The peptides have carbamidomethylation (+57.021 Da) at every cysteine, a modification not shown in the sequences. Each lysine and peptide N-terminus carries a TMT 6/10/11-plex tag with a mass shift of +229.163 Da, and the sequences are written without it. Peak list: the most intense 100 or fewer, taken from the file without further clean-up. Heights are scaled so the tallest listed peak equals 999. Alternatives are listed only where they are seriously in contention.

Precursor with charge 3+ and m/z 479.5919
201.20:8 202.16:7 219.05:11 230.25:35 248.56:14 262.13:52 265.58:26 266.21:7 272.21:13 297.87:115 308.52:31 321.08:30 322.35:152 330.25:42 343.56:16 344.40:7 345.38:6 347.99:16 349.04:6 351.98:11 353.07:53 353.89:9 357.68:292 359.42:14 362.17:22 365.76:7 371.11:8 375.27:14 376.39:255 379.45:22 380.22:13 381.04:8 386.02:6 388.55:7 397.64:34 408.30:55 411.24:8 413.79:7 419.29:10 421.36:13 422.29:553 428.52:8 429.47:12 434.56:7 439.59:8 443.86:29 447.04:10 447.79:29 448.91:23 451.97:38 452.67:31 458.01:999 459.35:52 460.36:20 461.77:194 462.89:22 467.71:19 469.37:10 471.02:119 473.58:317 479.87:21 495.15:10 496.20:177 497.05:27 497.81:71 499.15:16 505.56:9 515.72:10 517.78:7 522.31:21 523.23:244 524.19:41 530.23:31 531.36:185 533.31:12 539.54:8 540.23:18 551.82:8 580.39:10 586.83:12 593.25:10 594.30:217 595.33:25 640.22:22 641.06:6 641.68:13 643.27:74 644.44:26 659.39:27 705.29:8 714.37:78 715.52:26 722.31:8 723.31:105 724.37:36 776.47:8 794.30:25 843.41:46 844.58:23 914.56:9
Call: EHFAEAM(ox)K
Estimated confidence: 99%
PTMs: oxidation on M7
Elemental formula: C58[13C]8H103N13[15N]2O18S
Calculated mass: 1435.7535 Da
Share of listed intensity explained: 75%
Bond coverage: 6 of 7
Protein match: Cell division control protein 48 (CDC48, P25694)
Protein positions: 756-763
Protein's organism: Saccharomyces cerevisiae
Annotation:
262.13	y2^2
297.87	y3^2
322.35	b3^2
357.68	b4^2
362.17	y4^2
376.39	y1
397.64	y5^2
422.29	b5^2
458.01	b6^2
471.02	y6^2
473.58	p-18^3
496.20	b2
497.05	b2 isotope
523.23	y2
524.19	y2 isotope
531.36	b7^2
594.30	y3
595.33	y3 isotope
643.27	b3
644.44	b3 isotope
714.37	b4
715.52	b4 isotope
723.31	y4
724.37	y4 isotope
794.30	y5
843.41	b5
844.58	b5 isotope

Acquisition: organism=Saccharomyces cerevisiae. Yeast proteome changes during the heat shock response were quantified with TMT 2-plex labelling to assess the precision of peptide-level quantitation using multinotch MS3. Each labelled mix combines two conditions, was fractionated by basic-pH reversed-phase chromatography, and was analysed as a series of fractions; three such experiments were run. Conditions of this sample: run type: fraction series; method: TMT 2-plex, multinotch SPS-MS3, Orbitrap Fusion; fraction: super-fraction 11. Expect fragment mass errors of up to 0.5 m/z.